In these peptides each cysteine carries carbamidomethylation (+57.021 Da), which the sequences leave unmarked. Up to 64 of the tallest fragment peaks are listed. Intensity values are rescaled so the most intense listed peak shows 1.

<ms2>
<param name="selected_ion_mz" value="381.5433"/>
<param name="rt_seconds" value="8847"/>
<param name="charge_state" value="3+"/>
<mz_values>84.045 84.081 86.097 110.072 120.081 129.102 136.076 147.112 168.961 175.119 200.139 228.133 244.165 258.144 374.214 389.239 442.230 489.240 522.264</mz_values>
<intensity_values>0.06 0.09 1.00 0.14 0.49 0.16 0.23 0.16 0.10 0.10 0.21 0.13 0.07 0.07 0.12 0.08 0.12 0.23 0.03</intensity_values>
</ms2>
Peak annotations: y1 at 175.12; y3 at 374.21; y4 at 489.24; b2 at 228.13; b4 at 442.23; a2 at 200.14; imm(Q-NH3) at 84.05; imm(L/I) at 86.10
Plausible peptides:
  NIVDVLDAQR	very strong
Mods: none
Elemental formula: C48H83N15O17
Theoretical neutral mass: 1141.6091 Da
Precursor error: -0.9 ppm
Matched intensity: 55%
Backbone bonds with an ion: 5 of 9
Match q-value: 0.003
Organism: Pseudomonas putida
Neutral mass: 1141.608 Da
Order not fixed by the main ion series: N1-I2, V3-D4, V5-L6, A8-Q9

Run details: Sample from Pseudomonas putida KT2440. Experimental condition: strain: PaW85 (KT2440 isogenic); material: whole cells; genotype: truA deletion; medium: M9 glucose + casamino acids; time: mid-log phase. Enzymatic digestion was performed using trypsin. The spectra were recorded on LTQ Orbitrap XL.